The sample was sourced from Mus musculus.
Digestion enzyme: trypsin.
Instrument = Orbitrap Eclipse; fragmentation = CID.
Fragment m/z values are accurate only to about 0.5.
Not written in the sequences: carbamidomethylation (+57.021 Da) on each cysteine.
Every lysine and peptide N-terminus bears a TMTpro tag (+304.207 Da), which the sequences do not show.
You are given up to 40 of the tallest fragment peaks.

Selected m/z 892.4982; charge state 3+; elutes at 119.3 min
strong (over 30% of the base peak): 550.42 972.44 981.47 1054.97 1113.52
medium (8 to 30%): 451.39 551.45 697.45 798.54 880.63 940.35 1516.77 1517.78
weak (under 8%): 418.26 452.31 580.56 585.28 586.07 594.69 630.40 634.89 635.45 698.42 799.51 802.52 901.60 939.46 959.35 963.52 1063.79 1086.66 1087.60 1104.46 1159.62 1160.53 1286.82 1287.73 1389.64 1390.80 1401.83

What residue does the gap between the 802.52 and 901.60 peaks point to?
Gap of 99.08 observed, consistent with residue mass 99.07 for valine (V).

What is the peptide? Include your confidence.
ILVGDVGQTVDDPYTTFVK - 99%

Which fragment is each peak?
418.26 -> b1+, 451.39 -> y1+, 452.31 -> y1+ M+1, 550.42 -> y2+, 551.45 -> y2+ M+1, 580.56 -> y7++, 585.28 -> b9-H2O++, 630.40 -> b3+, 634.89 -> b10-H2O++, 697.45 -> y3+, 698.42 -> y3+ M+1, 798.54 -> y4+, 799.51 -> y4+ M+1, 802.52 -> b5+, 901.60 -> b6+, 939.46 -> b15++, 981.47 -> b16-H2O++, 1054.97 -> b17-H2O++, 1063.79 -> b17++, 1086.66 -> b8+, 1087.60 -> b8+ M+1, 1113.52 -> b18++, 1159.62 -> y7+, 1160.53 -> y7+ M+1, 1286.82 -> b10+, 1287.73 -> b10+ M+1, 1389.64 -> y9+, 1401.83 -> b11+, 1516.77 -> b12+, 1517.78 -> b12+ M+1

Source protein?
Cofilin-1 (Cfl1, P18760), residues 55 to 73.